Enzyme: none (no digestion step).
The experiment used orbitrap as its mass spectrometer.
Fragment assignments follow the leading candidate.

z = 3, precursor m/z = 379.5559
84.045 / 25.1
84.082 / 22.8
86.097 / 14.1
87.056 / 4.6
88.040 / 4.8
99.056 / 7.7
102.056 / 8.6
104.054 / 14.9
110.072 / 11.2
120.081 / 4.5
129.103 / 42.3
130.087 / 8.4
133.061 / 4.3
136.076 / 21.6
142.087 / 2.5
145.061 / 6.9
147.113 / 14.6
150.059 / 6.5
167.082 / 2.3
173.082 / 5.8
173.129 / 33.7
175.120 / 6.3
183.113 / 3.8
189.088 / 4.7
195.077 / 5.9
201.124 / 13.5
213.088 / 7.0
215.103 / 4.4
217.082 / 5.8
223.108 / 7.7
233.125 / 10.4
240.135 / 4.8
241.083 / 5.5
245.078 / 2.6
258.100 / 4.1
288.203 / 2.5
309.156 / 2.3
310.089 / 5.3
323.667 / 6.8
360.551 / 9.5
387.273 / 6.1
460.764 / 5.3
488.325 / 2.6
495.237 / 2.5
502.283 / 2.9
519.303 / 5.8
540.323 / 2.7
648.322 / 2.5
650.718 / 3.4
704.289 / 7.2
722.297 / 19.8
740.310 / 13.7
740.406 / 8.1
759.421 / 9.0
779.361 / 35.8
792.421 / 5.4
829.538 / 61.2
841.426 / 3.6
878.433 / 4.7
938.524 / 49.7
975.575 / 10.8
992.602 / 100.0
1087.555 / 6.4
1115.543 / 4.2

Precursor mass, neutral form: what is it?
The value is 1135.646 Da, the product of (m/z − 1.00728) and 3.

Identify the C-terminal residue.
Arginine (R).

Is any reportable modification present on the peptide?
No modifications to list.

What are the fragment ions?
y1 +R	175.120
y2 +L	288.203
y3 +V	387.273
y4 +T	488.325
y7 +GRK	829.538
y8 +Y	992.602
y9²⁺ +S	540.323
y9³⁺	360.551
b2 +GS	145.061
y8-NH3	975.575
imm(K-NH3)	84.082
imm(L/I)	86.097
imm(Y)	136.076

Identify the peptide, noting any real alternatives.
GSYGRKTVLR
Chance of being right: 99%